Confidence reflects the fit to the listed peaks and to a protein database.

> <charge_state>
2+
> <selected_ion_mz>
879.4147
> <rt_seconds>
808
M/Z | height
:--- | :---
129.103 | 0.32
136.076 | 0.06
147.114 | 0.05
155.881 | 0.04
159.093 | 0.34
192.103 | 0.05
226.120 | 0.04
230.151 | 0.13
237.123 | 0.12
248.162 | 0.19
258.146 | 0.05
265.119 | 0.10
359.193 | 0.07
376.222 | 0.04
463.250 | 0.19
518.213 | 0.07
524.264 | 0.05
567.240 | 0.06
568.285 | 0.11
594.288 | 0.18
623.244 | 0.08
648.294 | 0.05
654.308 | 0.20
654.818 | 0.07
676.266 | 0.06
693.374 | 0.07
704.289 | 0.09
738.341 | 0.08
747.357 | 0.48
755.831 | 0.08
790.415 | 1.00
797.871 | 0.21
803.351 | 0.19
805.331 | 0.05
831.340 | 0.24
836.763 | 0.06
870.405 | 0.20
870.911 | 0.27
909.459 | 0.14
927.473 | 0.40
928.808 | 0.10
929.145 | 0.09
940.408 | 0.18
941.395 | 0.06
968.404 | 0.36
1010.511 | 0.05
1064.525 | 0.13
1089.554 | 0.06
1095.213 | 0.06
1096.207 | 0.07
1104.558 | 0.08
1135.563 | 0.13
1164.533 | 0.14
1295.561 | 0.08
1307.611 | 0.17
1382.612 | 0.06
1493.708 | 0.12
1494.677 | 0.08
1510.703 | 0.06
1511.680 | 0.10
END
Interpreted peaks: y1 147.11, y2 248.16, y3 376.22, y4 463.25, y5 594.29, y7 790.42, y8 927.47, y9 1064.53, y10 1135.56, y10(2+) 568.29, y12 1307.61, y12(2+) 654.31, y13 1493.71, y13(2+) 747.36, y14(2+) 797.87, b2 265.12, b5 623.24, b7 831.34, b8 968.40, b10 1164.53, b11 1295.56, b11(2+) 648.29, b12 1382.61, b13(2+) 755.83, y1-18 129.10, y2-18 230.15, y3-17 359.19, y8-18 909.46, y9-17(2+) 524.26, y13-18(2+) 738.34, b6-18 676.27, a2 237.12, a7 803.35, a8 940.41, p-18(2+) 870.41, imm Y 136.08, imm W 159.09, p-18(2+) isotope 870.91
Possible identities:
1) YTWGDAHHPVMSQTK [almost certain]
PTMs: none
Monoisotopic mass: 1756.7991 Da
Error: +8.9 ppm
Intensity explained: 83%

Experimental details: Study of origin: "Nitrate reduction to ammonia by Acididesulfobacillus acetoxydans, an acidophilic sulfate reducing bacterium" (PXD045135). The sample comes from Acididesulfobacillus acetoxydans. The sample: strain: DSM 29876; material: cells; medium: anoxic basal medium with glycerol and yeast extract; time: mid-exponential phase; treatment: nitrate as electron acceptor (20 mM nitrate). The digestion used trypsin. Peptides were fragmented with HCD and the spectra were recorded on Orbitrap Exploris 480.